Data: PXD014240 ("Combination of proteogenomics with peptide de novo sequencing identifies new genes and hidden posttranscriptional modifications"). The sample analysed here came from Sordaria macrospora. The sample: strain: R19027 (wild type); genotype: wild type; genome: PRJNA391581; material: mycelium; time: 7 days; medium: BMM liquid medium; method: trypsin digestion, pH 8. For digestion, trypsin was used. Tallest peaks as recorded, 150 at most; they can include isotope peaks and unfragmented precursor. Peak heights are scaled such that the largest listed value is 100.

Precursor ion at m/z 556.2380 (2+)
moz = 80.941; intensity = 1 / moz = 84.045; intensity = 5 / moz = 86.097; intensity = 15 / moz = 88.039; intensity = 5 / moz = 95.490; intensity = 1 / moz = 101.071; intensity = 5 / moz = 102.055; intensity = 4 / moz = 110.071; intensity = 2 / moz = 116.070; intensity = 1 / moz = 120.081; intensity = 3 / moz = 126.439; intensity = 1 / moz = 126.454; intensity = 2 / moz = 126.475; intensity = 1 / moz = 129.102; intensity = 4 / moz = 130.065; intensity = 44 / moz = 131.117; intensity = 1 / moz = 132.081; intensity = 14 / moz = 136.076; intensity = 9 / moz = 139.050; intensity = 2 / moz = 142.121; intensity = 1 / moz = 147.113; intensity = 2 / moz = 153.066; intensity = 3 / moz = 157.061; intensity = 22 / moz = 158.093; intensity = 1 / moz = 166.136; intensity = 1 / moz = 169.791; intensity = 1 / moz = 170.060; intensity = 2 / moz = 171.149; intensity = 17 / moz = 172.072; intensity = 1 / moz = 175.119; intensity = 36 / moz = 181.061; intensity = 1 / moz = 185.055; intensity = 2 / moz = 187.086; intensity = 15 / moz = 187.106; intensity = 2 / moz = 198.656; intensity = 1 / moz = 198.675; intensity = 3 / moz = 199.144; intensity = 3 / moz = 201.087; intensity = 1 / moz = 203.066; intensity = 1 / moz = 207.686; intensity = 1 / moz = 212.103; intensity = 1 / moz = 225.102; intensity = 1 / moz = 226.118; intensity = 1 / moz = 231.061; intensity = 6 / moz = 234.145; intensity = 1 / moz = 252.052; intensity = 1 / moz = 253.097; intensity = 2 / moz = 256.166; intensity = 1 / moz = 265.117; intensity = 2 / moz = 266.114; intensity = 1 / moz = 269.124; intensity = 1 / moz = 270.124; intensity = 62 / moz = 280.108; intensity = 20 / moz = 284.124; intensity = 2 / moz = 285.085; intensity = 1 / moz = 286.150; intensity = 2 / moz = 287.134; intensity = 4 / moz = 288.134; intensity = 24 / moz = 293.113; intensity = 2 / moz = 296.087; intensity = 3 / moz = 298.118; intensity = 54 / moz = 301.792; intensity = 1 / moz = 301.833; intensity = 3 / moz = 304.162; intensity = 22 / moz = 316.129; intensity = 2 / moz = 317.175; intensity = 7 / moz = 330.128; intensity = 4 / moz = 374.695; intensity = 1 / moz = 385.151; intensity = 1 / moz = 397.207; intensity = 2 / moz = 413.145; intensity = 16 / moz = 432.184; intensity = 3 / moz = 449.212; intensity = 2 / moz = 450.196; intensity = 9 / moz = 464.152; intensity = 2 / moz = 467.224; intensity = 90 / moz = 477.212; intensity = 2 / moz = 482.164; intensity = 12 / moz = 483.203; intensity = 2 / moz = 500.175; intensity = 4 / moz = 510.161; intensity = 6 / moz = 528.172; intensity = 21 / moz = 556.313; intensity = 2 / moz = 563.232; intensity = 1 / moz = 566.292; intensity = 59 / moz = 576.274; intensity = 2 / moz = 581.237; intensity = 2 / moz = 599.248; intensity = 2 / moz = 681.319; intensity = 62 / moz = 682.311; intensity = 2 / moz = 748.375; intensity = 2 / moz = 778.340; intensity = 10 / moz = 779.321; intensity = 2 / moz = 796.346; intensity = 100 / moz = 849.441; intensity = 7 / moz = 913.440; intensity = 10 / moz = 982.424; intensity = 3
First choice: EWDDVYER
Est. probability: 0.99
PTMs: none; Calculated mass: 1110.4618 Da; Precursor mass error: -0.3 ppm; Share of listed intensity explained: 62%; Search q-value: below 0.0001; Observed mass: 1110.461 Da; Residues the ladder does not order: none
Fragment assignments:
y1 175.119
y2 304.162
y3 467.224
y4 566.292
y5 681.319
y6 796.346
y7 982.424
b2 316.129
y1-NH3 158.093
y2-H2O 286.150
y2-NH3 287.134
y3-H2O 449.212
y3-NH3 450.196
y6-H2O 778.340
y6-NH3 779.321
y7-NH3^2 483.203
b2-H2O 298.118
b3-H2O 413.145
b4-H2O 528.172
a1 102.055
a2 288.134
internal-DD-CO 203.066
internal-DD 231.061
internal-YE-CO 265.117
internal-YE 293.113
internal-DDV 330.128
immonium E-H2O 84.045
immonium D 88.039
immonium Y 136.076